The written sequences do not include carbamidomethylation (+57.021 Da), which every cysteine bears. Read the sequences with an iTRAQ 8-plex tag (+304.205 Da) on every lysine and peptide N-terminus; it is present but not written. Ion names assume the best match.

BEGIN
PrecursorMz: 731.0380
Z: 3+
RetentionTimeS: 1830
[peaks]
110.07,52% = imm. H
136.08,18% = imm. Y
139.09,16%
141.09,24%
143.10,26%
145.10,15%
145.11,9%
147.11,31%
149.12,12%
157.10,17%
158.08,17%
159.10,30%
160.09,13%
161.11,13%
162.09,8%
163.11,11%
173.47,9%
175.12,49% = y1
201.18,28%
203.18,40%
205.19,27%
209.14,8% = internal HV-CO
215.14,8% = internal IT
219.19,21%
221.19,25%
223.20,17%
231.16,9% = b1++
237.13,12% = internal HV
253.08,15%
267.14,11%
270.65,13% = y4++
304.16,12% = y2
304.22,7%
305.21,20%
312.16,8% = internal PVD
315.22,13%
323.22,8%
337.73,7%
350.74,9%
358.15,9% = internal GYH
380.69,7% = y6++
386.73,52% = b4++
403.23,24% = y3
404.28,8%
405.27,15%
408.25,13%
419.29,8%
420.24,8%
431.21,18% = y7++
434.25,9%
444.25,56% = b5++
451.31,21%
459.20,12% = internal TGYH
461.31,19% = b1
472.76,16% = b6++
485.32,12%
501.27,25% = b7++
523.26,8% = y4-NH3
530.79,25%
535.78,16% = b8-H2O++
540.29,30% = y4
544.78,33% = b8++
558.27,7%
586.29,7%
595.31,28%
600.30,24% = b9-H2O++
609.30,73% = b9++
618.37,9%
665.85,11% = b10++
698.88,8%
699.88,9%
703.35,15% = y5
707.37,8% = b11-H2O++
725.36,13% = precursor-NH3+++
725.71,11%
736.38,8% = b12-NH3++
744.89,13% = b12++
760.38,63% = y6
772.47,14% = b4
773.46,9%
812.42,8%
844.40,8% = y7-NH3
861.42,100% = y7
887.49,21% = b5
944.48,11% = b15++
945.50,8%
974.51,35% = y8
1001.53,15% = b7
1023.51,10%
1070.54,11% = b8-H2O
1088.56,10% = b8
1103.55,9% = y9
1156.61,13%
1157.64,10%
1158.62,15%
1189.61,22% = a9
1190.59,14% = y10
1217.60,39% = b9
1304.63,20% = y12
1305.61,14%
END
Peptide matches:
* RPVDDGGSEITGYHVER	99%
Elemental formula: C86[13C]7H147N28[15N]O32
Theoretical neutral mass: 2190.0972 Da
Intensity explained: 58%
Bonds covered: 14 of 16
Residues the ladder does not order: P2-D4

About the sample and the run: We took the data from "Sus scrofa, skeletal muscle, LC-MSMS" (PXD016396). Material from Sus scrofa domesticus was analysed. Recorded for this sample: run type: fraction series; strain: Duroc x Landrace x Large White crossbred; material: longissimus dorsi skeletal muscle; multiplexed diets: control (1.31% lysine), lysine deficiency (0.83% lysine), lysine rescue, pooled reference; fraction: 10. Peptides were generated by digestion with trypsin. Acquisition: HCD on Orbitrap Fusion.